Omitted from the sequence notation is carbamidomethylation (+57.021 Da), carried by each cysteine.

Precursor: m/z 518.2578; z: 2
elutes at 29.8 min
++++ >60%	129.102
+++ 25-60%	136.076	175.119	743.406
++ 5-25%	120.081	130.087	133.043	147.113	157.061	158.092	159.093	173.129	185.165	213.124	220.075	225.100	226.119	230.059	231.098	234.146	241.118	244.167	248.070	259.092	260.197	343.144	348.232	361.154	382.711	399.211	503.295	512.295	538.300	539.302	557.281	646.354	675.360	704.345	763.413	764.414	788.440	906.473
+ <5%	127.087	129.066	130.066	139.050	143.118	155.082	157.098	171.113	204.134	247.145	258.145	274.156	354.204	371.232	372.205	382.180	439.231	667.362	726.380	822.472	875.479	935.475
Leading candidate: CSLYISHR
Confidence in the match: secure
Close rivals: none in contention
Mods: only the fixed ones
Calculated mass: 1034.4967 Da
Precursor error: +4.1 ppm
Intensity explained: 27%
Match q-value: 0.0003
Source protein: ABC transporter, ATP-binding/permease protein, HlyB family (TDE_0315, Q73QX8)
Protein positions: 535-542
Species: Treponema denticola
Observed mass: 1034.501 Da
Order not fixed by the main ion series: S6-H7
Fragment annotation: 175.119 [y1+] | 136.076 [imm(Y)] | 675.360 [y5+] | 512.295 [y4+] | 399.211 [y3+] | 220.075 [a2+] | 133.043 [a1+] | 788.440 [y6+] | 158.092 [y1-NH3+] | 343.144 [b3-H2O+] | 248.070 [b2+] | 230.059 [b2-H2O+] | 361.154 [b3+] | 875.479 [y7+] | 382.180 [y3-NH3+]

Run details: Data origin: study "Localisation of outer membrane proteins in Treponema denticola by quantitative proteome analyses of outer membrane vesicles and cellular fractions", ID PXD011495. Source species: Treponema denticola ATCC 35405. The sample: strain: ATCC 35405. The proteins underwent trypsin digestion. Tandem mass spectra were obtained on Q Exactive by means of HCD fragmentation.